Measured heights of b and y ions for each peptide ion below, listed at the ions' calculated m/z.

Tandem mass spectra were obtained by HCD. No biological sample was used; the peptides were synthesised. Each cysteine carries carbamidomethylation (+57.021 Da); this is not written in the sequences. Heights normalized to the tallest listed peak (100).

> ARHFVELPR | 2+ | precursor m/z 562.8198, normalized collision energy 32
#1 175.119/45 <y1>
#2 228.146/44 <b2>
#3 256.640/3 <b4 2+>
#4 272.172/26 <y2>
#5 306.174/3 <b5 2+>
#6 365.204/5 <b3>
#7 370.696/19 <b6 2+>
#8 385.256/70 <y3>
#9 427.238/7 <b7 2+>
#10 449.251/59 <y7 2+>
#11 512.273/6 <b4>
#12 514.298/15 <y4>
#13 527.301/5 <y8 2+>
#14 611.341/12 <b5>
#15 613.367/32 <y5>
#16 740.384/88 <b6>
#17 760.435/51 <y6>
#18 853.468/52 <b7>
#19 897.494/100 <y7>
#20 950.521/13 <b8>

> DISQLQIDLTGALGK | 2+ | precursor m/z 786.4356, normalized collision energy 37
#1 147.113/9 <y1>
#2 204.134/51 <y2>
#3 229.118/100 <b2>
#4 316.150/15 <b3>
#5 317.218/47 <y3>
#6 388.255/19 <y4>
#7 444.209/21 <b4>
#8 445.277/50 <y5>
#9 546.325/42 <y6>
#10 557.293/15 <b5>
#11 659.409/28 <y7>
#12 685.352/3 <b6>
#13 774.436/46 <y8>
#14 798.436/2 <b7>
#15 887.520/40 <y9>
#16 1015.578/23 <y10>
#17 1128.662/18 <y11>
#18 1256.721/1 <y12>
#19 1343.753/4 <y13>

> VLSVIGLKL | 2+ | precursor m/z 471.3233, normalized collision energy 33
#1 213.160/35 <b2>
#2 300.192/40 <b3>
#3 430.302/24 <y4>
#4 642.455/13 <y6>
#5 729.487/100 <y7>
#6 842.571/18 <y8>

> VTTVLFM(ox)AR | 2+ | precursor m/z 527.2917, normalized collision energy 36
#1 175.119/11 <y1>
#2 201.123/43 <b2>
#3 246.156/11 <y2>
#4 270.634/1 <y4 2+>
#5 302.171/10 <b3>
#6 327.176/5 <y5 2+>
#7 376.710/1 <y6 2+>
#8 393.191/14 <y3>
#9 401.239/2 <b4>
#10 540.260/68 <y4>
#11 653.344/100 <y5>
#12 661.392/1 <b6>
#13 752.412/29 <y6>
#14 853.460/31 <y7>
#15 954.508/7 <y8>

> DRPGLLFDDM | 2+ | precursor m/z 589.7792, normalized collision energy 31
#1 150.058/56 <y1>
#2 265.085/47 <y2>
#3 272.135/30 <b2>
#4 326.692/4 <b6 2+>
#5 380.112/9 <y3>
#6 400.227/6 <b7 2+>
#7 426.210/5 <b4>
#8 527.181/9 <y4>
#9 539.294/53 <b5>
#10 640.265/3 <y5>
#11 652.378/100 <b6>
#12 799.446/45 <b7>
#13 907.423/15 <y8>
#14 914.473/57 <b8>
#15 1029.500/58 <b9>

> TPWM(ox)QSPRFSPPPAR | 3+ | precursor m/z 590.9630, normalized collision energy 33
#1 175.119/37 <y1>
#2 199.108/20 <b2>
#3 269.161/8 <y5 2+>
#4 343.209/3 <y3>
#5 385.187/8 <b3>
#6 440.262/7 <y4>
#7 464.262/3 <y8 2+>
#8 512.788/24 <y9 2+>
#9 532.222/3 <b4>
#10 537.314/21 <y5>
#11 556.304/39 <y10 2+>
#12 617.787/6 <b10 2+>
#13 620.333/72 <y11 2+>
#14 624.346/7 <y6>
#15 693.851/94 <y12 2+>
#16 763.366/3 <b13 2+>
#17 771.415/11 <y7>
#18 786.891/100 <y13 2+>
#19 835.417/14 <y14 2+>

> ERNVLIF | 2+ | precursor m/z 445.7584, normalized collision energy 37
#1 166.086/64 <y1>
#2 250.135/1 <b4 2+>
#3 279.170/7 <y2>
#4 286.151/8 <b2>
#5 400.194/43 <b3>
#6 499.262/95 <b4>
#7 612.346/100 <b5>
#8 725.430/8 <b6>

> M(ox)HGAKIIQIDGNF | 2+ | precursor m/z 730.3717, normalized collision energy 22
#1 280.129/10 <y2>
#2 285.102/30 <b2>
#3 452.178/20 <y4>
#4 504.787/20 <b9 2+>
#5 562.300/50 <b10 2+>
#6 565.262/20 <y5>
#7 590.811/20 <b11 2+>
#8 647.832/100 <b12 2+>
#9 654.339/10 <b6>
#10 656.854/10 <y12 2+>
#11 693.320/20 <y6>
#12 767.423/30 <b7>
#13 895.482/20 <b8>
#14 1008.566/30 <b9>
#15 1123.593/10 <b10>
#16 1175.642/20 <y11>

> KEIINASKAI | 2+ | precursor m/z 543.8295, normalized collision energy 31
#1 132.102/34 <y1>
#2 203.139/76 <y2>
#3 258.145/31 <b2>
#4 331.234/41 <y3>
#5 371.229/55 <b3>
#6 418.266/31 <y4>
#7 442.764/7 <b8 2+>
#8 478.282/100 <b9 2+>
#9 484.313/41 <b4>
#10 489.303/17 <y5>
#11 598.356/14 <b5>
#12 603.346/59 <y6>
#13 669.393/45 <b6>
#14 716.430/55 <y7>
#15 756.425/100 <b7>
#16 829.514/59 <y8>
#17 884.520/55 <b8>
#18 955.557/10 <b9>
#19 958.557/45 <y9>

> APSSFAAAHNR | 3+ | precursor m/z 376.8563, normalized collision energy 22
#1 169.097/15 <b2>
#2 213.614/7 <y3 2+>
#3 249.133/5 <y4 2+>
#4 284.651/7 <y5 2+>
#5 289.162/10 <y2>
#6 320.170/12 <y6 2+>
#7 393.704/24 <y7 2+>
#8 426.221/22 <y3>
#9 437.220/29 <y8 2+>
#10 480.736/100 <y9 2+>
#11 490.230/5 <b5>
#12 497.258/24 <y4>
#13 529.262/32 <y10 2+>
#14 561.267/5 <b6>
#15 568.295/27 <y5>
#16 639.332/24 <y6>
#17 786.401/7 <y7>
#18 873.433/2 <y8>
#19 960.465/2 <y9>

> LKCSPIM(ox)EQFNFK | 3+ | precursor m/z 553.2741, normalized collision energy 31
#1 147.113/55 <y1>
#2 242.186/20 <b2>
#3 245.128/16 <b4 2+>
#4 293.655/36 <b5 2+>
#5 294.181/39 <y2>
#6 350.197/11 <b6 2+>
#7 402.217/16 <b3>
#8 408.224/36 <y3>
#9 423.714/14 <b7 2+>
#10 480.218/11 <y7 2+>
#11 488.236/7 <b8 2+>
#12 489.249/39 <b4>
#13 555.293/70 <y4>
#14 585.287/36 <y9 2+>
#15 586.302/48 <b5>
#16 683.351/36 <y5>
#17 699.386/48 <b6>
#18 772.865/25 <y12 2+>
#19 812.394/100 <y6>
#20 846.421/9 <b7>
#21 959.429/70 <y7>
#22 1169.566/7 <y9>